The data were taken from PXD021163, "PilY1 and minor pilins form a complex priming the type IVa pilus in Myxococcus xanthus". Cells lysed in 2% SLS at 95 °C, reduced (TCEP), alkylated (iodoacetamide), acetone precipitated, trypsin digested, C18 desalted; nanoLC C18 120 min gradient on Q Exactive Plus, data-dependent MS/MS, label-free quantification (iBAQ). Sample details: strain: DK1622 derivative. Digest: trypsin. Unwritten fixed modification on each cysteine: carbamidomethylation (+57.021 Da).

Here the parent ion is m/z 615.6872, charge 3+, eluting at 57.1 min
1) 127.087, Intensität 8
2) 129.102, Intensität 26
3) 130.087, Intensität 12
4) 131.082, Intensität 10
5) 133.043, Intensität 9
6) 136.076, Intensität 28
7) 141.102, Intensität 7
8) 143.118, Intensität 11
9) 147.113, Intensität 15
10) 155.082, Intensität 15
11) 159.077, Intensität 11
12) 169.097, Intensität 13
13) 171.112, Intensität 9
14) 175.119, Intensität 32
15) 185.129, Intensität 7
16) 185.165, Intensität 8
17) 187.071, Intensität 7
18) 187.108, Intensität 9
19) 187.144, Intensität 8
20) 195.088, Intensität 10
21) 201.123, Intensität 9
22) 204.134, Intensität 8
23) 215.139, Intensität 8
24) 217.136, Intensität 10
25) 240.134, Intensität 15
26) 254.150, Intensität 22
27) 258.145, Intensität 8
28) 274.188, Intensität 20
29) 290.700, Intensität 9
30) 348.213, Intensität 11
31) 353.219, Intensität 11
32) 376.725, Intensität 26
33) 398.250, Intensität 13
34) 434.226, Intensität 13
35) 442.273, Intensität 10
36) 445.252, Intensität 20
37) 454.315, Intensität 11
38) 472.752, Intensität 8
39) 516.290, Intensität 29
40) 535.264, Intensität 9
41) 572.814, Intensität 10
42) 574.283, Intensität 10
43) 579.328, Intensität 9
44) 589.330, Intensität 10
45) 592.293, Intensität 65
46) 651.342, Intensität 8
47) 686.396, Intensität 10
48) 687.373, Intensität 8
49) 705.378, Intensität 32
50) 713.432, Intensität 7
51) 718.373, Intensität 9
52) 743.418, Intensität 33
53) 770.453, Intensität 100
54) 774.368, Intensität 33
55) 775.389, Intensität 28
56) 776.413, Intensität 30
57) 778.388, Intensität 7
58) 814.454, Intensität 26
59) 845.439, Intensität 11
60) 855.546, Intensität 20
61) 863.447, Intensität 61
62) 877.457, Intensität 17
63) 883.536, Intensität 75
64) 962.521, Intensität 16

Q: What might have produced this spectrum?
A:
1. RVVVTGTGLVSALGTGTEK (0.99)

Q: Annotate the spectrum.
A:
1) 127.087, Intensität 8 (unassigned)
2) 129.102, Intensität 26 (y1-H2O)
3) 130.087, Intensität 12 (y1-NH3)
4) 131.082, Intensität 10 (int. TG-CO)
5) 133.043, Intensität 9 (unassigned)
6) 136.076, Intensität 28 (unassigned)
7) 141.102, Intensität 7 (unassigned)
8) 143.118, Intensität 11 (int. GL-CO)
9) 147.113, Intensität 15 (y1)
10) 155.082, Intensität 15 (unassigned)
11) 159.077, Intensität 11 (int. TG)
12) 169.097, Intensität 13 (int. VS-H2O)
13) 171.112, Intensität 9 (int. GL)
14) 175.119, Intensität 32 (unassigned)
15) 185.129, Intensität 7 (int. AL)
16) 185.165, Intensität 8 (unassigned)
17) 187.071, Intensität 7 (unassigned)
18) 187.108, Intensität 9 (int. VS)
19) 187.144, Intensität 8 (unassigned)
20) 195.088, Intensität 10 (unassigned)
21) 201.123, Intensität 9 (int. VT)
22) 204.134, Intensität 8 (unassigned)
23) 215.139, Intensität 8 (unassigned)
24) 217.136, Intensität 10 (unassigned)
25) 240.134, Intensität 15 (unassigned)
26) 254.150, Intensität 22 (unassigned)
27) 258.145, Intensität 8 (y2-H2O)
28) 274.188, Intensität 20 (unassigned)
29) 290.700, Intensität 9 (unassigned)
30) 348.213, Intensität 11 (b7-H2O²⁺)
31) 353.219, Intensität 11 (unassigned)
32) 376.725, Intensität 26 (b8-H2O²⁺)
33) 398.250, Intensität 13 (unassigned)
34) 434.226, Intensität 13 (y4)
35) 442.273, Intensität 10 (b9²⁺)
36) 445.252, Intensität 20 (unassigned)
37) 454.315, Intensität 11 (b4)
38) 472.752, Intensität 8 (y10-H2O²⁺)
39) 516.290, Intensität 29 (unassigned)
40) 535.264, Intensität 9 (unassigned)
41) 572.814, Intensität 10 (unassigned)
42) 574.283, Intensität 10 (y6-H2O)
43) 579.328, Intensität 9 (unassigned)
44) 589.330, Intensität 10 (unassigned)
45) 592.293, Intensität 65 (y6)
46) 651.342, Intensität 8 (unassigned)
47) 686.396, Intensität 10 (unassigned)
48) 687.373, Intensität 8 (y7-H2O)
49) 705.378, Intensität 32 (y7)
50) 713.432, Intensität 7 (b7)
51) 718.373, Intensität 9 (unassigned)
52) 743.418, Intensität 33 (unassigned)
53) 770.453, Intensität 100 (b8)
54) 774.368, Intensität 33 (unassigned)
55) 775.389, Intensität 28 (unassigned)
56) 776.413, Intensität 30 (y8)
57) 778.388, Intensität 7 (unassigned)
58) 814.454, Intensität 26 (unassigned)
59) 845.439, Intensität 11 (y9-H2O)
60) 855.546, Intensität 20 (a9)
61) 863.447, Intensität 61 (y9)
62) 877.457, Intensität 17 (unassigned)
63) 883.536, Intensität 75 (b9)
64) 962.521, Intensität 16 (y10)

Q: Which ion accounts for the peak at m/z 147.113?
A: m/z: 147.113 | Ion: y1 | Description: the last residue (K), charge 1+

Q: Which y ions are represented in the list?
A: y1, y4, y6, y7, y8, y9 and y10.